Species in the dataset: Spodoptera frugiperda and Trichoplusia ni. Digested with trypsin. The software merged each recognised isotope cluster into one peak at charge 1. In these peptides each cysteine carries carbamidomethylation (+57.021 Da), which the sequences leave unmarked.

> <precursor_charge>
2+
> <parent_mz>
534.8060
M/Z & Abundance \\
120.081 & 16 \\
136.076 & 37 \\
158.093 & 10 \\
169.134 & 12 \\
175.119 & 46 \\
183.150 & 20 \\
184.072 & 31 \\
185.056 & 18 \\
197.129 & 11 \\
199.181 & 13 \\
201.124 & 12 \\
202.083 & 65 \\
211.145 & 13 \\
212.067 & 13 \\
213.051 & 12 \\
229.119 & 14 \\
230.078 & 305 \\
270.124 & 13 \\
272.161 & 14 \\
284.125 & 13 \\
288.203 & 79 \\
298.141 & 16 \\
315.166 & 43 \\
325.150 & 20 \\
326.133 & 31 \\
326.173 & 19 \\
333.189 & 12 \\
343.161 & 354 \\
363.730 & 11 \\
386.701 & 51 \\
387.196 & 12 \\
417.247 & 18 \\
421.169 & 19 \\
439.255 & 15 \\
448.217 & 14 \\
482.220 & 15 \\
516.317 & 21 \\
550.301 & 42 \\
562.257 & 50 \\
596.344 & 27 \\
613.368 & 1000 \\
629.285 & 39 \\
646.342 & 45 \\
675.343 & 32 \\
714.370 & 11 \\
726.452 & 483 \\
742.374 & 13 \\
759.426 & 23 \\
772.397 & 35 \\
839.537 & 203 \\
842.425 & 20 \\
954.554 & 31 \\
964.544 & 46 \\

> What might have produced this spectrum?
NDILPVEIR, 99%

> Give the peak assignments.
158.093: y1-NH3, 169.134: int PV-CO, 175.119: y1, 183.150: int LP-CO, 197.129: int PV, 201.124: int DI-CO, 202.083: a2, 211.145: int LP, 212.067: b2-H2O, 213.051: b2-NH3, 229.119: int DI, 230.078: b2, 288.203: y2, 315.166: a3, 325.150: b3-H2O, 326.133: b3-NH3, 326.173: int PVE, 343.161: b3, 363.730: y6++, 417.247: y3, 439.255: int DILP, 516.317: y4, 596.344: y5-NH3, 613.368: y5, 726.452: y6, 839.537: y7